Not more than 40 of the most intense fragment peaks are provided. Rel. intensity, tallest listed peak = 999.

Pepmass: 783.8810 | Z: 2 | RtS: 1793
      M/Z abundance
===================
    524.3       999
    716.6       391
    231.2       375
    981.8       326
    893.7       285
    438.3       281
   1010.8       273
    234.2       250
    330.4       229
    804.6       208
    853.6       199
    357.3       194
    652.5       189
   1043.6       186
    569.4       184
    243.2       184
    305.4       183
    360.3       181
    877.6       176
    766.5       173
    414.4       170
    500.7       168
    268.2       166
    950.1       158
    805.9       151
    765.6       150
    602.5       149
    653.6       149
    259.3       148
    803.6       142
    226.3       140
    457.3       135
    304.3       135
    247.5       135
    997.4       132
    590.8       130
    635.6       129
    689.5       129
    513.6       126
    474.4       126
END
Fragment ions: 716.6 y6 | 231.2 b2 | 981.8 y8 | 853.6 y7 | 360.3 b3 | 602.5 y5
Best hit: DDEILQHNNELAR
Estimated confidence: very strong
Runners-up: none close
Molecular formula: C64H103N21O25 | Monoisotopic mass: 1565.7434 Da | Error: +2.6 ppm | Intensity explained: 19% | Bonds covered: 6 of 12 | Taxon: Mus musculus

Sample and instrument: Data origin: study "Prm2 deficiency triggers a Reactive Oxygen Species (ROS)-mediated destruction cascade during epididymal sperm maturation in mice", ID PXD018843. Sample from Mus musculus. The digesting enzyme was trypsin. Peptides were fragmented with CID and the spectra were recorded on LTQ Orbitrap Elite. Fragment m/z values are accurate only to about 0.5.